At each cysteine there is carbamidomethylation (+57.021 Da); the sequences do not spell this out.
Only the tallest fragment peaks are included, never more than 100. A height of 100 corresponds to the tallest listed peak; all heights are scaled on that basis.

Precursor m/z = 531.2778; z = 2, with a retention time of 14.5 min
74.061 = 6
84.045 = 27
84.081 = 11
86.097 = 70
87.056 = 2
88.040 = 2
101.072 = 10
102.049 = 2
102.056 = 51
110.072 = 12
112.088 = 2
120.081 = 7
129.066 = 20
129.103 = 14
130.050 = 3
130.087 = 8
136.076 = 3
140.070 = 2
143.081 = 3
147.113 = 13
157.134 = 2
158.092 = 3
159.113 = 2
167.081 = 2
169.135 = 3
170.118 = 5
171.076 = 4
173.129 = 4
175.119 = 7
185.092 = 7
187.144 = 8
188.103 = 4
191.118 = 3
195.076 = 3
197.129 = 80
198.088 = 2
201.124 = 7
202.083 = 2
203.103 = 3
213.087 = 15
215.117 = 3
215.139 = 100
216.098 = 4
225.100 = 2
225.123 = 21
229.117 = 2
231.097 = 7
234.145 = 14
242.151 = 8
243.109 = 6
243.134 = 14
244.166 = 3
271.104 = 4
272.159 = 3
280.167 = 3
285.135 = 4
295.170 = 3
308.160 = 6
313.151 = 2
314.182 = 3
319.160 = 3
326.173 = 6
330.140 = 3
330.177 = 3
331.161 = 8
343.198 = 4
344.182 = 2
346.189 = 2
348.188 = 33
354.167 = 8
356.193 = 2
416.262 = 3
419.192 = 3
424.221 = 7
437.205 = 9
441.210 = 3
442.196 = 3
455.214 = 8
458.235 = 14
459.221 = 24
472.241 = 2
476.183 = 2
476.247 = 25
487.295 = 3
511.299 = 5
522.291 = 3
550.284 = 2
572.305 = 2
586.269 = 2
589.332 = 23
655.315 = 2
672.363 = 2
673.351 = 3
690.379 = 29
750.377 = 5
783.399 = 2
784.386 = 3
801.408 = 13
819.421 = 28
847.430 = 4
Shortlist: {"EIETLQNSK": 0.99}
Mods: none
Formula: C44H76N12O18
Calculated mass: 1060.5401 Da
Precursor mass error: +0.9 ppm
Cleavages seen: 7 of 8
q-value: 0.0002
Residues whose order the peaks leave open: E1-I2
Interpreted peaks:
| m/z | ion |
|---|---|
| 215.139 | a2 |
| 86.097 | imm(L/I) |
| 102.056 | a1 |
| 348.188 | y3 |
| 690.379 | y6 |
| 819.421 | y7 |
| 84.045 | imm(E-18) |
| 476.247 | y4 |
| 459.221 | y4-17 |
| 589.332 | y5 |
| 225.123 | b2-18 |
| 213.087 | int ET-18 |
| 458.235 | y4-18 |
| 243.134 | b2 |
| 129.103 | y1-18 |
| 234.145 | y2 |
| 147.113 | y1 |
| 801.408 | y7-18 |
| 84.081 | imm(K-17) |
| 101.072 | imm(Q) |
| 331.161 | y3-17 |
| 242.151 | int LQ |
| 455.214 | b4-18 |
| 130.087 | y1-17 |
| 354.167 | b3-18 |
| 231.097 | int ET |
| 243.109 | int QN |
| 74.061 | imm(T) |
| 343.198 | int TLQ |
| 330.140 | int QNS |
| 673.351 | y6-17 |
| 295.170 | y5^2 |
| 203.103 | int ET-28 |
| 330.177 | y3-18 |
| 87.056 | imm(N) |
| 356.193 | int LQN |
| 572.305 | y5-17 |
| 344.182 | a3 |
| 472.241 | int ETLQ |
| 202.083 | int NS |
| 672.363 | y6-18 |

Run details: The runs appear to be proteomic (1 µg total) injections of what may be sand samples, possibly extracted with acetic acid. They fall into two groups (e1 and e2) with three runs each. Apparently 1 µg total protein injected on a Q Exactive with a 12 cm column at room temperature; acetic acid may have been used in extraction. The peptides result from digestion with trypsin. MS/MS fragmentation: HCD.